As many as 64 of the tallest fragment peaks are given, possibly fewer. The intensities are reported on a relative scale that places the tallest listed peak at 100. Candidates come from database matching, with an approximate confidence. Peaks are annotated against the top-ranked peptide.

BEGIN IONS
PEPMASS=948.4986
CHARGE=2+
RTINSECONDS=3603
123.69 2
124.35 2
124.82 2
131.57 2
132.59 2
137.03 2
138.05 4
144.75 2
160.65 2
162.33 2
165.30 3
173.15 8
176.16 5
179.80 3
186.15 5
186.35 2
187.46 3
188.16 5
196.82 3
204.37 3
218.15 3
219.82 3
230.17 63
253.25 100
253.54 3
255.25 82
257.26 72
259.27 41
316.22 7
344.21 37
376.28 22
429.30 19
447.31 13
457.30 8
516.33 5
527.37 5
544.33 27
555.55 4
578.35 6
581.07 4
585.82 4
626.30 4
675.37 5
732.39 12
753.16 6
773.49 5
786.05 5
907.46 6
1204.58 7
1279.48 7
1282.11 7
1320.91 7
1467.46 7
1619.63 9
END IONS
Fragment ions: 376.28 is y1, 447.31 is y2, 578.35 is y3, 344.21 is b1, 457.30 is b2, 544.33 is b3, 675.37 is b4, 732.39 is b5, 316.22 is a1, 429.30 is a2, 516.33 is a3, 230.17 is tag ion
First choice: [TMT6plex]-NLSMGMNLNNMAK[TMT6plex] (0.99)
Modifications: a TMT 6/10/11-plex tag on the N-terminus and a TMT 6/10/11-plex tag on K13; Formula: C73[13C]8H140N20[15N]2O23S3; Precursor mass error: -0.3 ppm; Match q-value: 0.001; Species: Pisum sativum; Observed mass: 1894.983 Da; Order not fixed by the main ion series: M6-N10

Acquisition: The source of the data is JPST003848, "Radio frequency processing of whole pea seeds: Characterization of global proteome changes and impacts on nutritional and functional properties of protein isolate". Origin (species): Lathyrus oleraceus subsp. oleraceus. The sample: material: seed protein isolate. Proteolysis was carried out with trypsin. Data were collected on Q Exactive.